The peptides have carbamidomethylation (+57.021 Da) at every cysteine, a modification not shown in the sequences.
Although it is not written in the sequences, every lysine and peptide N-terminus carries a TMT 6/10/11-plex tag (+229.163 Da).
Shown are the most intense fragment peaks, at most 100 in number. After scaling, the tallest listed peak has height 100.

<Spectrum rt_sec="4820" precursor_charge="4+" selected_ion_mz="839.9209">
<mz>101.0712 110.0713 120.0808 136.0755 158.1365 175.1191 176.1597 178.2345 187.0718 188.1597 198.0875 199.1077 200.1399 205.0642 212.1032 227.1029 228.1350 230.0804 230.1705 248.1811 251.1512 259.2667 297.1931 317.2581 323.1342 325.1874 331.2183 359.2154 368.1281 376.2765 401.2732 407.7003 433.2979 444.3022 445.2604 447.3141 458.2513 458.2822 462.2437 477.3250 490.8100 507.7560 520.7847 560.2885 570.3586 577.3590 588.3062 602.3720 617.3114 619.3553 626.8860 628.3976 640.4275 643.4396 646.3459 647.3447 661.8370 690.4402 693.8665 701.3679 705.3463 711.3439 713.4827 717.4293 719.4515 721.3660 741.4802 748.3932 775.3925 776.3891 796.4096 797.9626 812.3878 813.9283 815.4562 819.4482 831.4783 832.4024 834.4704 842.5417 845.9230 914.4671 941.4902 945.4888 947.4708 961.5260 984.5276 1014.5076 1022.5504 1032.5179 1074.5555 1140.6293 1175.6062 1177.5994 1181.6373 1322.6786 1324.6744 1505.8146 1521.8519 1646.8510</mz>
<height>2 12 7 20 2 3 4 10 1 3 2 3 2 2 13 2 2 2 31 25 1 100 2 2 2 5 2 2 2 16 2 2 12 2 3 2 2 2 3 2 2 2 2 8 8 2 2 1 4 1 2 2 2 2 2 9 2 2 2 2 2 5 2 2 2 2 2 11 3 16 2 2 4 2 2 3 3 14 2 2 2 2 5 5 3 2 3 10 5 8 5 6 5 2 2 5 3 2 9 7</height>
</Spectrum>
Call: GGTDGSQLSYM[Oxidation]GLPTPNIFTGGENFHGK
Assignment confidence: 99%
Monoisotopic mass: 3355.6549 Da
Precursor mass error: -0.1 ppm
Bonds covered: 17 of 27
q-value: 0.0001
Source protein: Peptidase T (pepT, P55179)
Residues: 356-383
Labelled peaks:
230.17 intact tag
136.08 imm. Y
376.28 y1
832.40 b7
433.30 y2
110.07 imm. H
1014.51 b9-H2O
570.36 y3
1032.52 b9
560.29 b4
120.08 imm. F
1646.85 y13
1175.61 y9
1322.68 y10
1074.56 y8
325.19 PNI internal
945.49 b8
617.31 b5
445.26 b3
831.48 y5
775.39 y12(2+)
914.47 y15-NH3(2+)
368.13 YM[Oxidation]G internal
661.84 y10(2+)
359.22 y4(2+)
101.07 imm. Q
721.37 y18(3+)
588.31 y9(2+)
717.43 y4

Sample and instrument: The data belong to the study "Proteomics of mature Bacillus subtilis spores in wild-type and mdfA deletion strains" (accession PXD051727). Sample from Bacillus subtilis PY79. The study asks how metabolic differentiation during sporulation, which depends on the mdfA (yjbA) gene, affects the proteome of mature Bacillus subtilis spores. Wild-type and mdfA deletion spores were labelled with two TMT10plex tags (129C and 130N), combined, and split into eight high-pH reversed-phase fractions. Recorded for this sample: strain: PY79; material: mature spores; extract: high pH reversed-phase peptide fraction; fraction: 5. The digestion used trypsin. Instrument = Orbitrap Fusion.